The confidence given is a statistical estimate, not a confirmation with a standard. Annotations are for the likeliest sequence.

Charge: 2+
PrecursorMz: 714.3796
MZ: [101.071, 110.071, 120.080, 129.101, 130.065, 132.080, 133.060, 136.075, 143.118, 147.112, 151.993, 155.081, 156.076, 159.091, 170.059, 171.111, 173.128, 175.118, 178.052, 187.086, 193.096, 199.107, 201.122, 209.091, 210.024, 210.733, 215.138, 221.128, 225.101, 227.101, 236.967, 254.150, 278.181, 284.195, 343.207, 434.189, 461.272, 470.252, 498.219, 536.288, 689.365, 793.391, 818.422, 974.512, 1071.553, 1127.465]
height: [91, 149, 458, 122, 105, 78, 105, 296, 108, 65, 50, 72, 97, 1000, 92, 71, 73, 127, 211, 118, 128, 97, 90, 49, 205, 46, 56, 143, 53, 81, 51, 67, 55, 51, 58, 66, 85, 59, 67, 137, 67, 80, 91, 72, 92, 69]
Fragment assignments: 129.101 is y1-H2O; 143.118 is a2; 147.112 is y1; 159.091 is immonium W; 171.111 is b2; 254.150 is internal-PGV; 461.272 is y4; 498.219 is internal-PGVED; 536.288 is y10^2+; 818.422 is y7; 974.512 is y9; 1071.553 is y10
Proposed peptides:
1. GLWPGVEDLSLNK | confident
Formula: C65H102N16O20 | Error: -0.7 ppm | Explained intensity: 35% | Backbone bonds with an ion: 6 of 12 | From protein: Lysophospholipid acyltransferase 5 (Lpcat3, Q91V01) | Taxon: Mus musculus

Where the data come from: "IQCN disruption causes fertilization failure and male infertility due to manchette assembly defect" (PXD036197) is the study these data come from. Source organism: Mus musculus. Sample conditions: strain: C57BL/6J; material: testis; time: 8 weeks of age; extract: calmodulin immunoprecipitation eluate. The proteins had been digested by trypsin. Instrument for these spectra: Q Exactive HF. The software merged each recognised isotope cluster into one peak at charge 1.